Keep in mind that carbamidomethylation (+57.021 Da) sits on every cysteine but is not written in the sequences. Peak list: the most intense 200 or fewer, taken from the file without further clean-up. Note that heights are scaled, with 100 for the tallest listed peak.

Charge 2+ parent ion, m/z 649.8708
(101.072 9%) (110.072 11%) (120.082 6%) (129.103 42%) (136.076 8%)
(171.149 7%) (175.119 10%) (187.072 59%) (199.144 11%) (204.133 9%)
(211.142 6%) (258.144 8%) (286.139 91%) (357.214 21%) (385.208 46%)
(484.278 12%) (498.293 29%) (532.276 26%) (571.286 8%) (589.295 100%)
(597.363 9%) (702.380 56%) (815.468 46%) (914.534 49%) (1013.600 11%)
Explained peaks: 204.13: y2 +GK, 532.28: y6, 589.30: y7 +G, 702.38: y8 +I, 815.47: y9 +L, 914.53: y10 +V, 1013.60: y11 +V, 187.07: b2 +GE, 286.14: b3 +V, 385.21: b4 +V, 484.28: b5 +V, 597.36: b6 +L, 129.10: y1-H2O, 571.29: y7-H2O, 498.29: y11-H2O^2, 258.14: a3, 357.21: a4, 171.15: VV-CO internal, 199.14: VV internal
Candidate: GEVVVLIGPSGSGK (prob. 99%)
Molecular formula: C57H99N15O19; Theoretical neutral mass: 1297.7242 Da; Mass error: +2.2 ppm; Bonds covered: 8 of 13; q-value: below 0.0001; Order not shown by the fragments: G1-E2, P9-S12, G13-K14

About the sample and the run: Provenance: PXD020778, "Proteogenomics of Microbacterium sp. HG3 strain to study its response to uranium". The sample comes from Microbacterium sp. Conditions of this sample: strain: HG3. The sample was digested using trypsin. Acquisition was done on Q Exactive HF.